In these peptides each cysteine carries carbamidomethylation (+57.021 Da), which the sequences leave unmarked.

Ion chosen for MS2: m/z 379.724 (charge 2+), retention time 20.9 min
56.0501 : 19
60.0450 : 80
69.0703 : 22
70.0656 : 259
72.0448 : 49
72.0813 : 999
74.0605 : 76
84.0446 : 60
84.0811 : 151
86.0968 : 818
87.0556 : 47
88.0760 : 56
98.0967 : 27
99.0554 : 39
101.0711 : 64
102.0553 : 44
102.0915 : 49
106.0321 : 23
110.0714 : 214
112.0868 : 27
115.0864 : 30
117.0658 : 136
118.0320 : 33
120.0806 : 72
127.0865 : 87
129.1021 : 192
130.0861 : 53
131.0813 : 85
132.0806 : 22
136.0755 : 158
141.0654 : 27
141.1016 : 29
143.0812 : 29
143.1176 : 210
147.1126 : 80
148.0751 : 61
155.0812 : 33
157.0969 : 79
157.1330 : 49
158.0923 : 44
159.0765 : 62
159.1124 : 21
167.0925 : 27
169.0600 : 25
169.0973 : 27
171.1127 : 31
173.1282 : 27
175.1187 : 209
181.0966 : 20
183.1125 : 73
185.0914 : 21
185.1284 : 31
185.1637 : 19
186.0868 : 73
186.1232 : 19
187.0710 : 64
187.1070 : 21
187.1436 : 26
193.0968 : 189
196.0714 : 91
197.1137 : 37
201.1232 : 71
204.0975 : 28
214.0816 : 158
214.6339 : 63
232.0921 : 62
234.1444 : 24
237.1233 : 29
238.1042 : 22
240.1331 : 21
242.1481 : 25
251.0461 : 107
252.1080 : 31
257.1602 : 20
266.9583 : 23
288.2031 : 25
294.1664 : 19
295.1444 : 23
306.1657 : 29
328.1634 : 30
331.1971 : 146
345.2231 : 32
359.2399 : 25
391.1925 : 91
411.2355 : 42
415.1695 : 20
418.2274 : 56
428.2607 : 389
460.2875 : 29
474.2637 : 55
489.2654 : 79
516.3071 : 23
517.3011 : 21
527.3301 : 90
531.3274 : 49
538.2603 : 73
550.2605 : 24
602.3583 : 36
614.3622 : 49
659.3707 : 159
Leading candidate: VGLASPSK
Posterior probability: 99%
Mods: none
Monoisotopic mass: 757.4334 Da
Share of listed intensity explained: 40%
Observed mass: 757.433 Da
Order not fixed by the main ion series: none
Peak annotations:
mz,ion
147.1126,y1
234.1444,y2
331.1971,y3
418.2274,y4
489.2654,y5
659.3707,y7
157.0969,b2
130.0861,y1-NH3
129.1021,a2
242.1481,GLA internal
60.0450,immonium S
70.0656,immonium P
72.0813,immonium V
84.0811,immonium K-NH3
86.0968,immonium L/I

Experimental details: Conditions of this sample: material: lung. Peptides were produced with trypsin as the protease. Fragmentation = HCD.